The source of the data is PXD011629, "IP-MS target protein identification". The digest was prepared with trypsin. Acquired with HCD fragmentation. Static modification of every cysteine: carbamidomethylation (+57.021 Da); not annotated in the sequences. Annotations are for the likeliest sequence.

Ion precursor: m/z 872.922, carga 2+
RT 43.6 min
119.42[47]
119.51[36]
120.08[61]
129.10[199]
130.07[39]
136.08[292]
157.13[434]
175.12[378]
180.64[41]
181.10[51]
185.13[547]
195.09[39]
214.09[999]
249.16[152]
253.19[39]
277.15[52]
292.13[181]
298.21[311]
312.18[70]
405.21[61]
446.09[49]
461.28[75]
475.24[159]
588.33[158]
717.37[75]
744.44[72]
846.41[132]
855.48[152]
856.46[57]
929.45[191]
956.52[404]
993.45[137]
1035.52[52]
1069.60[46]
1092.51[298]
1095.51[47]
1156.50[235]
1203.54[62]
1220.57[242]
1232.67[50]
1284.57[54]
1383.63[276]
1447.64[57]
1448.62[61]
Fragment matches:
175.12 y1 +R
312.18 y2 +H
475.24 y3 +Y
588.33 y4 +I
717.37 y5 +E
846.41 y6 +E
993.45 y7 +M[Oxidation]
1156.50 y8 +Y
1284.57 y9 +Q
1447.64 y10 +Y
185.13 b2 +AI
298.21 b3 +I
461.28 b4 +Y
929.45 y7-CH4SO
1092.51 y8-CH4SO
1220.57 y9-CH4SO
1383.63 y10-CH4SO
157.13 a2
249.16 int(IY-CO)
277.15 int(IY)
292.13 int(YQ)
405.21 int(IYQ)
136.08 immonium Y
Candidates:
#1 AIIYQYM[Oxidation]EEIYHR (99%)
Modified residues: oxidation on M7 | Molecular formula: C80H117N19O23S | Matched intensity: 64% | Source protein: Squalene synthase (FDFT1, P37268) | Location: 336-348 | Order taken from the database: A1-I2